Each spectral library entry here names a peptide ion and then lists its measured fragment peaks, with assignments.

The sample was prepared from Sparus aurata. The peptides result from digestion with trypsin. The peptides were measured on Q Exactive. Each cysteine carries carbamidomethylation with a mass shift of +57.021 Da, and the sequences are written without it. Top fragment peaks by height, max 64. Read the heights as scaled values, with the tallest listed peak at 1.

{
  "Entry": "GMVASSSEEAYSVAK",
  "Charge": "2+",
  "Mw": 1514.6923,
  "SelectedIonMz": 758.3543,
  "mz": [1327.628, 1269.595, 1228.565, 1210.552, 1157.528, 1133.565, 1121.511, 1070.496, 1052.480, 983.464, 896.433, 795.334, 787.404, 767.391, 754.289, 748.376, 638.348, 636.316, 627.309, 573.214, 567.312, 404.249, 359.174, 331.180, 330.148, 328.113, 317.218, 312.119, 304.161, 301.129, 299.061, 288.136, 276.101, 260.106, 258.144, 243.115, 240.134, 234.144, 233.164, 228.134, 226.118, 219.115, 218.149, 217.081, 215.139, 201.123, 196.455, 189.069, 175.118, 171.112, 161.074, 159.112, 159.076, 147.112, 143.118, 141.066, 136.075, 130.086, 129.102, 129.066, 120.081, 115.087, 113.071, 110.071],
  "int": [0.06, 0.04, 0.43, 0.07, 0.54, 0.06, 0.05, 0.33, 0.05, 0.28, 0.15, 0.05, 0.04, 0.18, 0.05, 0.06, 0.15, 0.08, 0.05, 0.07, 0.19, 0.27, 0.07, 0.05, 0.04, 0.05, 0.07, 0.04, 0.05, 0.04, 0.08, 0.64, 0.05, 0.05, 0.09, 0.19, 0.06, 0.04, 0.09, 0.05, 0.06, 0.04, 0.19, 0.04, 0.05, 0.06, 0.04, 1.00, 0.16, 0.20, 0.44, 0.05, 0.07, 0.24, 0.14, 0.05, 0.12, 0.10, 0.29, 0.05, 0.11, 0.05, 0.43, 0.19],
  "ann": ["y13", "", "y12", "y12-H2O", "y11", "", "", "y10", "y10-H2O", "y9", "y8", "", "", "y7", "", "", "y6", "", "", "", "y5", "y4", "b4", "a4", "", "", "y3", "", "", "", "", "b3", "", "", "int VAS", "", "int VAS-H2O", "", "", "", "", "", "y2", "int SE", "", "y2-NH3", "", "b2", "", "int VA", "a2", "", "int AS", "y1", "int VA-CO", "int AS-H2O", "Y immonium", "y1-NH3", "y1-H2O", "", "", "", "", ""]
}
Est. probability: 99%

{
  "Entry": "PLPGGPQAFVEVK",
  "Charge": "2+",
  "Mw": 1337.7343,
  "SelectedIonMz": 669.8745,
  "mz": [1128.599, 1031.548, 982.499, 974.525, 917.506, 883.426, 855.419, 805.404, 784.424, 783.422, 754.385, 692.394, 661.363, 655.316, 621.357, 564.804, 508.249, 487.768, 479.258, 474.292, 459.256, 437.213, 398.719, 379.159, 375.222, 361.149, 357.212, 317.188, 258.144, 246.180, 244.091, 243.133, 226.117, 221.091, 219.133, 216.096, 215.138, 212.102, 211.143, 201.122, 200.138, 199.180, 197.127, 193.096, 187.143, 187.070, 183.148, 175.118, 173.128, 159.091, 159.076, 155.081, 147.112, 136.075, 130.086, 129.102, 129.066, 127.086, 120.081, 118.086, 110.071, 104.053, 102.055, 101.071],
  "int": [0.40, 0.27, 0.08, 0.14, 0.10, 0.22, 0.07, 0.07, 0.12, 0.09, 0.13, 0.12, 0.06, 0.14, 0.13, 1.00, 0.12, 0.06, 0.05, 0.07, 0.11, 0.09, 0.08, 0.05, 0.07, 0.06, 0.07, 0.06, 0.05, 0.25, 0.05, 0.05, 0.08, 0.06, 0.09, 0.05, 0.10, 0.16, 0.28, 0.11, 0.07, 0.05, 0.07, 0.17, 0.06, 0.08, 0.82, 0.07, 0.06, 0.06, 0.07, 0.19, 0.38, 0.68, 0.20, 0.34, 0.05, 0.09, 0.24, 0.05, 0.09, 0.06, 0.16, 0.11],
  "ann": ["y11", "y10", "", "y9", "y8", "", "", "", "", "", "", "y6", "prec-NH3^2", "", "y5", "y11^2", "int PGGPQA", "y9^2", "y9-NH3^2", "y4", "y8^2", "int PGGPQ", "", "", "y3", "", "y3-H2O", "", "", "y2", "", "", "int PQ", "", "", "", "", "int PGG", "b2", "", "", "", "", "", "", "", "a2", "", "", "", "", "int PG", "y1", "", "y1-NH3", "y1-H2O", "", "int PG-CO", "F immonium", "", "", "", "E immonium", "Q immonium"]
}
Est. probability: 99%

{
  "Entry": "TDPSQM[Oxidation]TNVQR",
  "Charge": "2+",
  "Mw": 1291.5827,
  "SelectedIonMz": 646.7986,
  "mz": [1094.526, 1076.518, 1030.526, 1012.515, 993.479, 989.444, 979.466, 962.444, 929.481, 915.462, 906.447, 892.431, 849.422, 842.447, 828.430, 785.814, 785.425, 764.374, 721.367, 700.375, 657.369, 634.336, 617.338, 602.788, 593.785, 570.336, 563.298, 538.762, 530.251, 529.756, 516.289, 506.762, 446.719, 442.026, 437.715, 435.240, 416.212, 402.246, 322.155, 313.151, 303.178, 301.151, 295.141, 282.900, 258.157, 217.083, 216.099, 200.103, 199.072, 196.451, 189.087, 185.092, 183.077, 175.119, 172.109, 171.077, 167.082, 157.097, 144.332, 129.066, 116.071, 110.505, 101.072, 92.614],
  "int": [0.17, 0.13, 0.24, 0.08, 0.12, 0.04, 0.20, 0.03, 0.12, 0.09, 0.11, 0.15, 0.04, 0.09, 0.07, 0.04, 0.05, 0.18, 0.16, 0.10, 0.12, 0.10, 0.19, 0.03, 0.04, 0.07, 0.07, 1.00, 0.08, 0.11, 0.08, 0.25, 0.04, 0.04, 0.06, 0.04, 0.04, 0.05, 0.05, 0.06, 0.09, 0.05, 0.06, 0.04, 0.03, 0.14, 0.06, 0.33, 0.03, 0.03, 0.13, 0.12, 0.16, 0.17, 0.04, 0.11, 0.04, 0.09, 0.04, 0.05, 0.04, 0.04, 0.10, 0.07],
  "ann": ["", "y9", "", "y9-CH4SO", "", "", "y8", "y8-NH3", "", "y8-CH4SO", "", "y7", "", "", "y7-CH4SO", "", "", "y6", "", "y6-CH4SO", "", "", "y5", "", "", "", "", "y9^2", "y9-NH3^2", "y9-H2O^2", "y4", "y9-CH4SO^2", "y7^2", "", "y7-H2O^2", "", "", "y3", "", "int PSQ", "y2", "", "int PSQ-H2O", "", "", "b2", "int SQ", "", "b2-H2O", "", "a2", "int PS", "", "y1", "", "", "int PS-H2O", "int PS-CO", "", "", "", "", "Q immonium", ""]
}
Est. probability: 99%